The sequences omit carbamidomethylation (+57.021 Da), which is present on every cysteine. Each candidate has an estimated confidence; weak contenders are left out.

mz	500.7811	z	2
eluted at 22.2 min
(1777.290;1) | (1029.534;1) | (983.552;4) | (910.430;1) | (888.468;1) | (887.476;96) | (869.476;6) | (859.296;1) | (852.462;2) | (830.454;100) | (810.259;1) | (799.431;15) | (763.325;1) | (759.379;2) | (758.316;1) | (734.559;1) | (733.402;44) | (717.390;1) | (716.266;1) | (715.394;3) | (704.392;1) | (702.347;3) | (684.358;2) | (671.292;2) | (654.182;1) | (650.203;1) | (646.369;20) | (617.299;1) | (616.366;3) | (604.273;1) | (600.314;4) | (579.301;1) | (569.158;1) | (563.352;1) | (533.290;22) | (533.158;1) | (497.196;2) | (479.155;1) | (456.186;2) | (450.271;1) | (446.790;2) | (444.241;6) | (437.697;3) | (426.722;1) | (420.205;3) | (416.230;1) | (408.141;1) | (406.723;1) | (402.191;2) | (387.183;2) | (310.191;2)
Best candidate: IGPSILSGEK, probability 99%
Mods: none; Elemental formula: C44H77N11O15; Calculated monoisotopic mass: 999.5601 Da; Precursor mass error: -12.4 ppm; Explained intensity: 79%; Cleavages seen: 6 of 9; Precursor neutral mass: 999.548 Da
Labelled peaks: 420.205 y4 | 533.290 y5 | 646.369 y6 | 733.402 y7 | 830.454 y8 | 887.476 y9 | 444.241 y9 2+ | 402.191 y4-H2O | 715.394 y7-H2O | 406.723 y8-H2O 2+ | 450.271 b5-H2O | 563.352 b6-H2O | 387.183 internal LSGE

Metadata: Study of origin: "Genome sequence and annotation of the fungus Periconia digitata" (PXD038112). Taxonomy: Periconia digitata. Experimental condition: strain: Y3 (CNCM I-4278); material: mycelium. Digested with trypsin. Instrument = timsTOF Pro.